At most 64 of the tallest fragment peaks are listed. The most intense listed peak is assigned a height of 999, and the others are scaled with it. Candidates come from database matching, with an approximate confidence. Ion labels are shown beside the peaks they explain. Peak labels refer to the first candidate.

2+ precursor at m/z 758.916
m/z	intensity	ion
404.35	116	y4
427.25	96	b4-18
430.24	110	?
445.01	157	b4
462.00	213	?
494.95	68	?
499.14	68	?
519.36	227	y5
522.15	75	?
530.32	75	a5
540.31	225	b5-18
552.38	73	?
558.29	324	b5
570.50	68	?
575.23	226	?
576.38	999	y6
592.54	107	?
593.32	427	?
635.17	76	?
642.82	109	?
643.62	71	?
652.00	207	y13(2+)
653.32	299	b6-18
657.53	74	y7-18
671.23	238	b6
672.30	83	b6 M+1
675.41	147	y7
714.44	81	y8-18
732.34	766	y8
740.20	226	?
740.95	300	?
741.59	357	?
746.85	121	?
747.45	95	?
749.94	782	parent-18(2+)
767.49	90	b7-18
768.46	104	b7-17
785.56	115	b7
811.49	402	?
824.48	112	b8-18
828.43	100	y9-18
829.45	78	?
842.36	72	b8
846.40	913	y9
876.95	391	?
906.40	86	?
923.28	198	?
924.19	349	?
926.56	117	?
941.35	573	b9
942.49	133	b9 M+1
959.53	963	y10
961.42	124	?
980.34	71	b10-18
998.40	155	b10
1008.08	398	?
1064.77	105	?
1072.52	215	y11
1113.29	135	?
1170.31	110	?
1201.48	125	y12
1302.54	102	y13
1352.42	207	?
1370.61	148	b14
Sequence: TLTEIINGVGDGTVK
Estimated probability: 99%
Mods: none
Formula: C65H113N17O24
Monoisotopic mass: 1515.8144 Da
Bond coverage: 11 of 14
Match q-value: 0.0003
Protein: Formate dehydrogenase subunit alpha (fdhF, A0A1F2PKE7)
Residues: 590-604
Organism: Acetobacterium wieringae
Observed mass: 1515.817 Da
Order taken from the database: T1-L2, G12-V14

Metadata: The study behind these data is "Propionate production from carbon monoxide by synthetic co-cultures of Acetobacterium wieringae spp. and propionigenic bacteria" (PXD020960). Species listed for the study: Acetobacterium wieringae and Anaerotignum neopropionicum DSM 3847. The sample: strain: Acetobacterium wieringae strain JM + Anaerotignum neopropionicum DSM 3847; material: cell pellet; treatment: carbon monoxide with 20 mM acetate; medium: basal medium with 1 mM formate, 0.1 g/L yeast extract, 20 mM acetate, CO/N2/CO2 (50:30:20) headspace; time: day 4; extract: SDS lysate, in-gel trypsin digest; fraction: gel slice 1. The digesting enzyme was trypsin. The measurements used LTQ Orbitrap as the mass spectrometer and CID for fragmentation. Expect fragment mass errors of up to 0.5 m/z.